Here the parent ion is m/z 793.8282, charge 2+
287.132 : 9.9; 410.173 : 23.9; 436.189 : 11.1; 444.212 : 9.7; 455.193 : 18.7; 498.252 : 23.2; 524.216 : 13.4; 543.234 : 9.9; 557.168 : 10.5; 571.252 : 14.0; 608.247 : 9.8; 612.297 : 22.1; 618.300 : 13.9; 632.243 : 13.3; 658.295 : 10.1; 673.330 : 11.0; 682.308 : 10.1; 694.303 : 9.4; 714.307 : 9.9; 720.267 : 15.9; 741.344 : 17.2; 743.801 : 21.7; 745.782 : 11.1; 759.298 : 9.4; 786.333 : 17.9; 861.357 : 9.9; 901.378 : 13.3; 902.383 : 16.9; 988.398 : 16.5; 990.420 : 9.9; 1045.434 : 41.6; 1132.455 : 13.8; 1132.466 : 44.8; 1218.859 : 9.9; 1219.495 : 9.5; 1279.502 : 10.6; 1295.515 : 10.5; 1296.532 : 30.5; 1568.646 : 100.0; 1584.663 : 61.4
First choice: QYYSGSC[Carbamidomethyl]ENTYSK
Reliability: very high, 99%
Not ruled out: -
Modified residues: carbamidomethylation on C7 | Intensity explained: 25% | Bonds covered: 8 of 12 | Source protein: Laminin subunit gamma-1 (LAMC1, P11047) | Protein positions: 176-188 | Measured neutral mass: 1585.642 Da | Order taken from the database: Q1-Y2, T10-K13
Fragment assignments: 498.252 [y4], 612.297 [y5], 741.344 [y6], 901.378 [y7], 988.398 [y8], 1045.434 [y9], 1132.455 [y10], 1295.515 [y11], 455.193 [b3], 524.216 [b4-H2O]

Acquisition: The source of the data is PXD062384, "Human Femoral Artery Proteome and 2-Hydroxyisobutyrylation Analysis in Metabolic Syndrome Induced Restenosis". Sample source (organism): Homo sapiens. Protease used: trypsin. Instrument | timsTOF Pro. These are deconvoluted peaks, so an ion of higher charge, the precursor included, can appear at its 1+ m/z.